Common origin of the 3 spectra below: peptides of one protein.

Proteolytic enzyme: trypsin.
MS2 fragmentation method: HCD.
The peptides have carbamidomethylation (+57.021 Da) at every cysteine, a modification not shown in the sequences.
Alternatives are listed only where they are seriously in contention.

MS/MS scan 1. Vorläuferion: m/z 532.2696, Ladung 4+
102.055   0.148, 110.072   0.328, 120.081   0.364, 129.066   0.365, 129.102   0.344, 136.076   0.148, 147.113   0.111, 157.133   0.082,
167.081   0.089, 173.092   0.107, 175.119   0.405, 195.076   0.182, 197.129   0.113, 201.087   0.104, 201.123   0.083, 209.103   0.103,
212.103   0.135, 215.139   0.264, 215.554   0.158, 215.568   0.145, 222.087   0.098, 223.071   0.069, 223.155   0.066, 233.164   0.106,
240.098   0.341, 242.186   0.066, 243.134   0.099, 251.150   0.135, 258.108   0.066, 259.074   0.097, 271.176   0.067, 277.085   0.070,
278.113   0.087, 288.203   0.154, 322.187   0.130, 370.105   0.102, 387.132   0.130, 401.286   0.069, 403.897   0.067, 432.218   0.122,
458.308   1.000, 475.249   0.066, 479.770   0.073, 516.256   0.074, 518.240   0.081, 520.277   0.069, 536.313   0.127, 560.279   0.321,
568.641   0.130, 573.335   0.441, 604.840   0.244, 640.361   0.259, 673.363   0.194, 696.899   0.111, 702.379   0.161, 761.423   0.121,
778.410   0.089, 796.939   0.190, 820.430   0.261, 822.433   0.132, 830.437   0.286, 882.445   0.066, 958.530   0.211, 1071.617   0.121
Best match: EQM[+15.9949]EAEIAHLKQEN[+0.9840]GILR
Probability: 99%
Next best: none
Matched peaks: a1+ (102.055), imm(H) (110.072), internal EA-CO (173.092), y1+ (175.119), internal EA (201.087), internal AH (209.103), internal EI-CO (215.139), internal HL-CO (223.155), b2-H2O+ (240.098), internal LK (242.186), internal EI (243.134), internal HL (251.150), b2+ (258.108), internal M[+15.9949]E-H2O (259.074), y2-NH3+ (271.176), internal M[+15.9949]E (277.085), y2+ (288.203), internal IAH (322.187), b3-H2O+ (387.132), y3+ (401.286), y4+ (458.308), y8++ (479.770), y9++ (536.313), y5+ (573.335), y10++ (604.840), y11++ (640.361), y12++ (696.899), y6+ (702.379), y13++ (761.423), y14++ (796.939), y7+ (830.437), y8+ (958.530), y9+ (1071.617)

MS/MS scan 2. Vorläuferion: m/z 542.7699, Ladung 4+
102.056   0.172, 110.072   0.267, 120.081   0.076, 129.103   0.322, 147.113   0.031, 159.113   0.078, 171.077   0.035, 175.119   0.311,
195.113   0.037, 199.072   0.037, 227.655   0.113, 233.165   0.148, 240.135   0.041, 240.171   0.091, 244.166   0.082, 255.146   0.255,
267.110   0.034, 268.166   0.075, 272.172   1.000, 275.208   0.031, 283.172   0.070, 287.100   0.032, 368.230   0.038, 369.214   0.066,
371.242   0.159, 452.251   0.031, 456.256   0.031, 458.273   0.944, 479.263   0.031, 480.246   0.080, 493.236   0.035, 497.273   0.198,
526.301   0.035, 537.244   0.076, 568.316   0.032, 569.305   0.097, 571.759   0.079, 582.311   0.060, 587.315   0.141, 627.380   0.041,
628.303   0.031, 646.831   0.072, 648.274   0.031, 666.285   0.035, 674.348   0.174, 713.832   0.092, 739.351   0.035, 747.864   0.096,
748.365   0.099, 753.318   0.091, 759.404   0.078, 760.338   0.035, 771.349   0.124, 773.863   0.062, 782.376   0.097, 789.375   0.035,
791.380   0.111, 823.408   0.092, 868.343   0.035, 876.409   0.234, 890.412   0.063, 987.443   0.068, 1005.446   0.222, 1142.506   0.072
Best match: KKEIQN[+0.9840]GNLHESDSESVPR
Probability: 98%
Next best: none
Matched peaks: imm(E) (102.056), imm(H) (110.072), b2++ (129.103), y1+ (175.119), b2-NH3+ (240.171), y2-NH3+ (255.146), internal HE (267.110), y2+ (272.172), internal N[+0.9840]GN (287.100), b3-H2O+ (368.230), b3-NH3+ (369.214), y3+ (371.242), y4+ (458.273), y5-H2O+ (569.305), y10++ (571.759), b10++ (582.311), y5+ (587.315), b5+ (627.380), y11++ (628.303), b11++ (646.831), y6+ (674.348), y13++ (713.832), b13-NH3++ (739.351), b13++ (747.864), b13++ M+1 (748.365), y14++ (771.349), b14-H2O++ (782.376), y7+ (789.375), b14++ (791.380), y8+ (876.409), b16-H2O++ (890.412), y9-H2O+ (987.443), y9+ (1005.446), y10+ (1142.506)

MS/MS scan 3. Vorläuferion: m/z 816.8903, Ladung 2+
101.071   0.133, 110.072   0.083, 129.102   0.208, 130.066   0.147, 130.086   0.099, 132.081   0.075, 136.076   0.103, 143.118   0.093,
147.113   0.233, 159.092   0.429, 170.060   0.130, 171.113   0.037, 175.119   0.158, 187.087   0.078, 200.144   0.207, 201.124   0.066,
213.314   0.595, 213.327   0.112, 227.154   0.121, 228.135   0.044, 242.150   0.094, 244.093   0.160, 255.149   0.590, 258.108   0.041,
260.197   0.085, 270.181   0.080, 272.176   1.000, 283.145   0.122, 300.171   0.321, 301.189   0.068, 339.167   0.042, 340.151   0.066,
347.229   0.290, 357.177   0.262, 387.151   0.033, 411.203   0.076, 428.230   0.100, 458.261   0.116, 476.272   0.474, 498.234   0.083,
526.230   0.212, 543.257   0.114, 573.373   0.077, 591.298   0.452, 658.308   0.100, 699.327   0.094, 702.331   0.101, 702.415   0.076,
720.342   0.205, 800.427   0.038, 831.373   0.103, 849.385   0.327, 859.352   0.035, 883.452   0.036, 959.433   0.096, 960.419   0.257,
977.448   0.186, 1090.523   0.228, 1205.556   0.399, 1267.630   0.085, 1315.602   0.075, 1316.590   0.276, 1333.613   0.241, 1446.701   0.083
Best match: WLQDLQEEN[+0.9840]ESLK
Probability: 99%
Next best: none
Matched peaks: imm(Q) (101.071), y1-H2O+ (129.102), y1-NH3+ (130.086), y1+ (147.113), imm(W) (159.092), internal SL (201.124), internal LQ (242.150), internal QD (244.093), internal QE (258.108), y2+ (260.197), a2+ (272.176), b2+ (300.171), y3+ (347.229), internal LQD (357.177), internal QEE (387.151), b3-NH3+ (411.203), b3+ (428.230), y4-H2O+ (458.261), y4+ (476.272), b4-NH3+ (526.230), b4+ (543.257), y5+ (591.298), y11-H2O++ (658.308), y6-H2O+ (702.331), y6+ (720.342), y7-H2O+ (831.373), y7+ (849.385), y8-H2O+ (959.433), y8-NH3+ (960.419), y8+ (977.448), y9+ (1090.523), y10+ (1205.556), y11-H2O+ (1315.602), y11-NH3+ (1316.590), y11+ (1333.613), y12+ (1446.701)

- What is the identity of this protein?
  Kinectin (KTN1, Q86UP2, Homo sapiens).

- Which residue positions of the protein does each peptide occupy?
  KKEIQNGNLHESDSESVPR (64-82), EQMEAEIAHLKQENGILR (413-430), WLQDLQEENESLK (896-908).

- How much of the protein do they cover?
  The peptides cover 50 of the 1357 residues, i.e. 4%.